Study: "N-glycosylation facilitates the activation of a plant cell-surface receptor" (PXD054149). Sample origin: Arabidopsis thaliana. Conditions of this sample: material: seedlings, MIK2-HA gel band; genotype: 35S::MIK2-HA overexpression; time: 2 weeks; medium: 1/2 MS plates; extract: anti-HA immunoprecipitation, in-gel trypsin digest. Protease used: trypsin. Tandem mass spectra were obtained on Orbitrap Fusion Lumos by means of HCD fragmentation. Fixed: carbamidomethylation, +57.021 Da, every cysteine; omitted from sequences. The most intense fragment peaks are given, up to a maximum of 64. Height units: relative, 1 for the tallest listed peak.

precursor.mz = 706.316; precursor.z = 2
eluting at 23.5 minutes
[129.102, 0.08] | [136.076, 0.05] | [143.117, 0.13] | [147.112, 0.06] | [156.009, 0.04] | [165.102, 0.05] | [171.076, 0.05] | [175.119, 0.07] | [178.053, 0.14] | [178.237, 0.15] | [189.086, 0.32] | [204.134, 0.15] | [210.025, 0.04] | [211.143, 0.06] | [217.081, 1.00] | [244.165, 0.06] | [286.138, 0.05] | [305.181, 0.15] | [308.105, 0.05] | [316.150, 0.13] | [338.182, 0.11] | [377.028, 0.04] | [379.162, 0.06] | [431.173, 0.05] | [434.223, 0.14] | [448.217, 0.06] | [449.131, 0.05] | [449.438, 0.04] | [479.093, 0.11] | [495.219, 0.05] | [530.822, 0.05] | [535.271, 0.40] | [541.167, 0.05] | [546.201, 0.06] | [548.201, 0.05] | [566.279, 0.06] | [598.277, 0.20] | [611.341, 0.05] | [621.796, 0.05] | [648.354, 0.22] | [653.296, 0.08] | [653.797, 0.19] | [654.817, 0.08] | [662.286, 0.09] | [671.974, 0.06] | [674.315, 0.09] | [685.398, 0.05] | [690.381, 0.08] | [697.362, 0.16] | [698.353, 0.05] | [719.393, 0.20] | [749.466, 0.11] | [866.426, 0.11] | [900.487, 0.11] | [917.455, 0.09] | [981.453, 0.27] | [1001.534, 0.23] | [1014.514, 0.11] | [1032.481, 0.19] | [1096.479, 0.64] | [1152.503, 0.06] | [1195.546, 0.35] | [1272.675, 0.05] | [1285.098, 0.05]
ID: SEVDDM(ox)ALTETGK
Estimated confidence: 0.99
PTMs: oxidation on M6 | Elemental formula: C56H94N14O26S | Calculated monoisotopic mass: 1410.6184 Da | Intensity explained: 63% | Backbone bonds with an ion: 11 of 12 | Residues the ladder does not order: S1-E2
Annotation:
[129.102, 0.08] (y1-H2O) | [136.076, 0.05] (unknown) | [143.117, 0.13] (unknown) | [147.112, 0.06] (y1) | [156.009, 0.04] (unknown) | [165.102, 0.05] (unknown) | [171.076, 0.05] (unknown) | [175.119, 0.07] (unknown) | [178.053, 0.14] (unknown) | [178.237, 0.15] (unknown) | [189.086, 0.32] (a2) | [204.134, 0.15] (y2) | [210.025, 0.04] (unknown) | [211.143, 0.06] (unknown) | [217.081, 1.00] (b2) | [244.165, 0.06] (unknown) | [286.138, 0.05] (unknown) | [305.181, 0.15] (y3) | [308.105, 0.05] (unknown) | [316.150, 0.13] (b3) | [338.182, 0.11] (unknown) | [377.028, 0.04] (unknown) | [379.162, 0.06] (unknown) | [431.173, 0.05] (b4) | [434.223, 0.14] (y4) | [448.217, 0.06] (unknown) | [449.131, 0.05] (int. DDM(ox)A) | [449.438, 0.04] (unknown) | [479.093, 0.11] (unknown) | [495.219, 0.05] (unknown) | [530.822, 0.05] (unknown) | [535.271, 0.40] (y5) | [541.167, 0.05] (unknown) | [546.201, 0.06] (b5) | [548.201, 0.05] (unknown) | [566.279, 0.06] (y11-CH4SO++) | [598.277, 0.20] (y11++) | [611.341, 0.05] (unknown) | [621.796, 0.05] (unknown) | [648.354, 0.22] (y6) | [653.296, 0.08] (unknown) | [653.797, 0.19] (y12-H2O++) | [654.817, 0.08] (unknown) | [662.286, 0.09] (unknown) | [671.974, 0.06] (unknown) | [674.315, 0.09] (precursor-CH4SO++) | [685.398, 0.05] (unknown) | [690.381, 0.08] (unknown) | [697.362, 0.16] (unknown) | [698.353, 0.05] (unknown) | [719.393, 0.20] (y7) | [749.466, 0.11] (unknown) | [866.426, 0.11] (y8) | [900.487, 0.11] (unknown) | [917.455, 0.09] (y9-CH4SO) | [981.453, 0.27] (y9) | [1001.534, 0.23] (unknown) | [1014.514, 0.11] (unknown) | [1032.481, 0.19] (y10-CH4SO) | [1096.479, 0.64] (y10) | [1152.503, 0.06] (unknown) | [1195.546, 0.35] (y11) | [1272.675, 0.05] (unknown) | [1285.098, 0.05] (unknown)